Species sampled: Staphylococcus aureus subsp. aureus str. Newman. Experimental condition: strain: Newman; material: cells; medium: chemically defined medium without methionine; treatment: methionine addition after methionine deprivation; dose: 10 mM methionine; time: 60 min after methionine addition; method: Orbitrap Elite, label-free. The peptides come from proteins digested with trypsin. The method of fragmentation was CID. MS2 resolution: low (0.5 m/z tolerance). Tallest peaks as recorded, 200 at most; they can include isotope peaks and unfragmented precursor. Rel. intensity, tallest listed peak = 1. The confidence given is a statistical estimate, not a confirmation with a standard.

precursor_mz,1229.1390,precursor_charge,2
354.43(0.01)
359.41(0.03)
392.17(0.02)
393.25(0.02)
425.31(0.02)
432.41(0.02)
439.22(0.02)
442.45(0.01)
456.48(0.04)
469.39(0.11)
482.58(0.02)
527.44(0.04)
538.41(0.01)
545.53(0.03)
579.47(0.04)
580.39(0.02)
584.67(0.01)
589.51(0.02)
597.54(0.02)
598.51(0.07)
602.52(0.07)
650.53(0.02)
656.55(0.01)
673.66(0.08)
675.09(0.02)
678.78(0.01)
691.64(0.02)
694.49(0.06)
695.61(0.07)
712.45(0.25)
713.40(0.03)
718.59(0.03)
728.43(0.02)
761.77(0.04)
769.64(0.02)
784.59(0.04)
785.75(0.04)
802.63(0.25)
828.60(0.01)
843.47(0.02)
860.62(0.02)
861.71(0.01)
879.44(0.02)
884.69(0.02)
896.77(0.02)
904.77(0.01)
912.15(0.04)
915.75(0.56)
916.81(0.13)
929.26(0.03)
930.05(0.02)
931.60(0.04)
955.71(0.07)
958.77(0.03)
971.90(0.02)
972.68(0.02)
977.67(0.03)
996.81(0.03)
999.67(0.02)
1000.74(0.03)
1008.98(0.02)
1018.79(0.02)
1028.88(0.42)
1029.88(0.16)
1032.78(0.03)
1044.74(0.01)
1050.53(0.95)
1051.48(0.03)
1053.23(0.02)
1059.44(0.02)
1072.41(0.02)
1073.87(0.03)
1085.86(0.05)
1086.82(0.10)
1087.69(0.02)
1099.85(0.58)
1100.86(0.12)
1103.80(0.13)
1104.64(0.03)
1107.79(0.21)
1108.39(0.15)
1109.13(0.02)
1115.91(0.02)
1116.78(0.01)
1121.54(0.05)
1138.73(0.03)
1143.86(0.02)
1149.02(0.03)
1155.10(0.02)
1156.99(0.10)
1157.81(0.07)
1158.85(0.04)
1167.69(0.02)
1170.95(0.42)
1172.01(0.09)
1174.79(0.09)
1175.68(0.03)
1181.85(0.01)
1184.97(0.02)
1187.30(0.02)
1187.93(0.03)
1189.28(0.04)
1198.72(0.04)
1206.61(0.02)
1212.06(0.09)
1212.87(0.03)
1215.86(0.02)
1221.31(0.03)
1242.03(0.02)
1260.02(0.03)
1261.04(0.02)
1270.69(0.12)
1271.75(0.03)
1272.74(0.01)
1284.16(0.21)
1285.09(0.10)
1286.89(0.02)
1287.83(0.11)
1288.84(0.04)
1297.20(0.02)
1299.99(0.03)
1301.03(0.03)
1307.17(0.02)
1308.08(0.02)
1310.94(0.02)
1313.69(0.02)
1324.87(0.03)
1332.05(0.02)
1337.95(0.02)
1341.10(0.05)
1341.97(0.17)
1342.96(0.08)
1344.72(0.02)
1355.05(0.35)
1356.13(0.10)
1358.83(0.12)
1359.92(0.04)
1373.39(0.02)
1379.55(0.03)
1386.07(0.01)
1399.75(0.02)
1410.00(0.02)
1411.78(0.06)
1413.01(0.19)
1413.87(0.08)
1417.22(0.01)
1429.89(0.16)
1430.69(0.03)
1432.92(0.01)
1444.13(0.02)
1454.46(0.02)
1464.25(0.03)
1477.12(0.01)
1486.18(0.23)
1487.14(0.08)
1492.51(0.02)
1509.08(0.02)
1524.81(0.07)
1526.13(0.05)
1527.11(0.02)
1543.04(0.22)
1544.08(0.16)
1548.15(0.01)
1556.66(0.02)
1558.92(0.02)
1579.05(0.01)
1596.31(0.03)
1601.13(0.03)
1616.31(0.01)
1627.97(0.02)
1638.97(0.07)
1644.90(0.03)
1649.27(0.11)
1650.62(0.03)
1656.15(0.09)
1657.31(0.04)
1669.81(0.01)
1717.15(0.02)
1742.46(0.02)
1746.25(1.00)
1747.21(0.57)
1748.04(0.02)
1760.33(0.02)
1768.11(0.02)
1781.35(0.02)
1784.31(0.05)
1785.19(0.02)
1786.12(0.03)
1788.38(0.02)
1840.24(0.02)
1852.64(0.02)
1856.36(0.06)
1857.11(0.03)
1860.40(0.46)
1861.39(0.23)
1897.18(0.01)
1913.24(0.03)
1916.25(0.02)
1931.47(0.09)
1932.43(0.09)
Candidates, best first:
#1 [Carbamidomethyl]-SVDPAANPYMALAAILEAGLDGIK, toss-up, 60%
Precursor neutral mass: 2456.263 Da
Fragment ions:
ion	m/z
b(3)+	359.41
b(4)+	456.48
b(5)+	527.44
y(5)+	545.53
b(6)+	598.51
y(6)+	602.52
y(7)+	673.66
b(7)-H2O+	694.49
b(7)-NH3+	695.61
b(7)+	712.45
b(7)+ iso1	713.40
y(8)+	802.63
y(9)+	915.75
y(9)+ iso1	916.81
b(9)-NH3+	955.71
b(9)+	972.68
y(10)+	1028.88
y(10)+ iso1	1029.88
y(21)++	1050.53
b(10)-NH3+	1086.82
b(10)-NH3+ iso1	1087.69
y(11)+	1099.85
y(11)+ iso1	1100.86
b(10)+	1103.80
b(10)+ iso1	1104.64
y(22)++	1107.79
y(12)+	1170.95
y(12)+ iso1	1172.01
b(11)+	1174.79
b(11)+ iso1	1175.68
y(13)+	1284.16
y(13)+ iso1	1285.09
b(12)+	1287.83
b(12)+ iso1	1288.84
b(13)-NH3+	1341.97
b(13)-NH3+ iso1	1342.96
y(14)+	1355.05
y(14)+ iso1	1356.13
b(13)+	1358.83
b(13)+ iso1	1359.92
b(14)+	1429.89
y(15)+	1486.18
y(15)+ iso1	1487.14
b(15)+	1543.04
b(15)+ iso1	1544.08
y(16)+	1649.27
b(16)+	1656.15
b(16)+ iso1	1657.31
y(17)+	1746.25
y(17)+ iso1	1747.21
b(17)+	1785.19
y(18)+	1860.40
y(18)+ iso1	1861.39
y(19)+	1931.47
y(19)+ iso1	1932.43